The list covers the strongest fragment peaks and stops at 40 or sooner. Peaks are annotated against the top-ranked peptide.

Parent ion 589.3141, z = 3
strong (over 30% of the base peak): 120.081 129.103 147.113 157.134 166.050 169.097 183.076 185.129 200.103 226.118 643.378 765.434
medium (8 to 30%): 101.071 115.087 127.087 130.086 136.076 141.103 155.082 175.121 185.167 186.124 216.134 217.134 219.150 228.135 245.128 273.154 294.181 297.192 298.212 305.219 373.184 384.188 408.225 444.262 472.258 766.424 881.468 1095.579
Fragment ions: 200.103 = b(2) | 120.081 = imm(F) | 183.076 = b(2)-NH3 | 129.103 = y(1)-H2O | 765.434 = y(6) | 226.118 = int. GPA | 147.113 = y(1) | 1095.579 = y(9) | 130.086 = y(1)-NH3 | 294.181 = y(2) | 408.225 = y(3) | 373.184 = int. FGPA | 472.258 = int. PFLN | 101.071 = imm(Q)
Top candidate: AQFGPAVSKDPFLNFK (0.90)
PTMs: none
Elemental formula: C84H124N20O22
Precursor mass error: +0.3 ppm
Taxon: Cupriavidus necator
Residues the ladder does not order: A1-Q2, F3-V7, S8-D10, P11-L13

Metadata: Sample: Cupriavidus necator H16. Sample details: strain: Re2058/pCB113 (derived from H16); material: promoter pull-down eluate from crude protein extract; medium: mineral salts medium with canola oil and urea; treatment: promoter DNA pull-down. Digestion protease: trypsin. Spectra were acquired on Q Exactive HF. The peak lists were processed by MaxQuant, which moves fragments of known charge to their 1+ m/z.